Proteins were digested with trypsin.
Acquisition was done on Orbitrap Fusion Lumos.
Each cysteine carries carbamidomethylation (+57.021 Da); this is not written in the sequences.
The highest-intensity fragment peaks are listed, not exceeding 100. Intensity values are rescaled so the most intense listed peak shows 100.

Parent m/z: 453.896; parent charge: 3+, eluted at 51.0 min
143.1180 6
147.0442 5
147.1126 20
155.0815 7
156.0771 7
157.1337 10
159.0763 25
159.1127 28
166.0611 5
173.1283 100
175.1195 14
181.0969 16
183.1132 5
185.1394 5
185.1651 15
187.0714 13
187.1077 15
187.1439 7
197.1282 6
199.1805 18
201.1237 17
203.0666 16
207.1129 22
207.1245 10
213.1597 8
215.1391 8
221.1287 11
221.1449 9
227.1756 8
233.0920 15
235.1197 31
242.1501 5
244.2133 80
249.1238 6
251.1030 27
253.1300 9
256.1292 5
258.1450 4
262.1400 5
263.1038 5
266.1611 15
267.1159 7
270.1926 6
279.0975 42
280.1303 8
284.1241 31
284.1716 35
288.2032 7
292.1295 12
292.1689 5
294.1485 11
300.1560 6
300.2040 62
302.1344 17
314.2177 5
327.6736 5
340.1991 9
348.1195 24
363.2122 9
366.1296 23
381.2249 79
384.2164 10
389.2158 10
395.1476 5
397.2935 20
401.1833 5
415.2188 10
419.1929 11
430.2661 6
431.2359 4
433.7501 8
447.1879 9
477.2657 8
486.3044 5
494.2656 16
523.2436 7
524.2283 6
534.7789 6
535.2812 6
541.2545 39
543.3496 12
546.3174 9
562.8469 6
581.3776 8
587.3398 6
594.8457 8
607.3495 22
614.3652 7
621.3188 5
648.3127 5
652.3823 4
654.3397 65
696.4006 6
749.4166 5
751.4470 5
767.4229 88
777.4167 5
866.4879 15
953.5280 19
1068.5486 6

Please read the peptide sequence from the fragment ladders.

For precursor m/z 453.896 and charge 3+: neutral mass 1358.666 Da.

Stepping through the y ions from the C-terminus, beginning from water plus a proton (19.018):
y1 147.1126: +128.0948 = K
y2 284.1716: +137.0590 = H
y3 381.2249: +97.0533 = P
y4 541.2545: +160.0296 = C(+57.02)
y5 654.3397: +113.0852 = L/I
y6 767.4229: +113.0832 = L/I
y7 866.4879: +99.0650 = V
y8 953.5280: +87.0401 = S
y9 1068.5486: +115.0206 = D
The whole peptide (MH+) lies 291.12 above the last y ion, matching possibly Q + Y (order not shown)

The steps fix [291.12 Da]DSVLLCPHK, where a mass stands for residues that they leave open. I and L are not distinguished.

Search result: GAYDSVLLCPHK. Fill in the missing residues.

291.12 = GAY (calculated 291.122)
Peptide mass: 1358.665 Da (calculated).

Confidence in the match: almost certain
Ions assigned:
* 147.1126 = y1
* 284.1716 = y2
* 381.2249 = y3
* 541.2545 = y4
* 654.3397 = y5
* 327.6736 = y5^2+
* 767.4229 = y6
* 384.2164 = y6^2+
* 866.4879 = y7
* 433.7501 = y7^2+
* 953.5280 = y8
* 477.2657 = y8^2+
* 1068.5486 = y9
* 534.7789 = y9^2+
* 292.1295 = b3
* 266.1611 = y2-H2O
* 363.2122 = y3-H2O
* 523.2436 = y4-H2O
* 524.2283 = y4-NH3
* 284.1241 = internal DSV-H2O
* 302.1344 = internal DSV
* 348.1195 = internal YDS-H2O
* 366.1296 = internal YDS
* 395.1476 = internal CPH
* 415.2188 = internal DSVL
* 535.2812 = y9^2+ isotope